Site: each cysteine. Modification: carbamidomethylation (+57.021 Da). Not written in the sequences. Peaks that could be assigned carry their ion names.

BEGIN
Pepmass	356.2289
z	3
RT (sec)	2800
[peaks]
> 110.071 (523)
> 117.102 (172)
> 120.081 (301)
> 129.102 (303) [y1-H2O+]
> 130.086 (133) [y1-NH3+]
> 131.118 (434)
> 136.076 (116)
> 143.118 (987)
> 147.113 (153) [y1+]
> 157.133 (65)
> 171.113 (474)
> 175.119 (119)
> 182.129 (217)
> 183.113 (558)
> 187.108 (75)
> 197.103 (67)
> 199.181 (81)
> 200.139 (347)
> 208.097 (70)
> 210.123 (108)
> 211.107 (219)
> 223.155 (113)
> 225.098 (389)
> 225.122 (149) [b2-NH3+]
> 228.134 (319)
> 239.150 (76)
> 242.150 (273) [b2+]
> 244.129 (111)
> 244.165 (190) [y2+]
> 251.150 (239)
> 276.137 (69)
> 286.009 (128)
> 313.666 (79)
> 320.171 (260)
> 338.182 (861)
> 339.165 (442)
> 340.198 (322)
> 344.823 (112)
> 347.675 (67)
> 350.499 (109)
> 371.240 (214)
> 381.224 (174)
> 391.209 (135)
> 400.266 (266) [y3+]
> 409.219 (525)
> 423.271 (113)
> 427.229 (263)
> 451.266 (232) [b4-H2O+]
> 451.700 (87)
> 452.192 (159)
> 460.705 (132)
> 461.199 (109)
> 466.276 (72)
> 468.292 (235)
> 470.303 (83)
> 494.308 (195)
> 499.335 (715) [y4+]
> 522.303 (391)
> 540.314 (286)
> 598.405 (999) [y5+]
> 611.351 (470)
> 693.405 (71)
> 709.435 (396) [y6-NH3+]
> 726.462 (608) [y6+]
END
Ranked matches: {"LQVQVVRPK": "very strong, 99%"}
PTMs: none
Elemental formula: C48H87N15O12
Calculated monoisotopic mass: 1065.6659 Da
Precursor error: -0.9 ppm
Cleavages seen: 7 of 8
Organism: Bos taurus
Observed mass: 1065.665 Da

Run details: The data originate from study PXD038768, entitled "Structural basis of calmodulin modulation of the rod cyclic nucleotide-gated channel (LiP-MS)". Sample origin: Bos taurus. Rod outer segments in LiP buffer, calmodulin titration, 5 min proteinase K or water, boiled, deoxycholate, TCEP/iodoacetamide, trypsin/Lys-C, C18 cleanup; Easy-nLC 1200 C18 120 min gradient, Orbitrap Exploris 480, 41-window DIA; pooled DDA for library. Sample details: material: rod outer segment membranes. The digesting enzyme was trypsin. Tandem mass spectra were obtained on Orbitrap Exploris 480 by means of HCD fragmentation.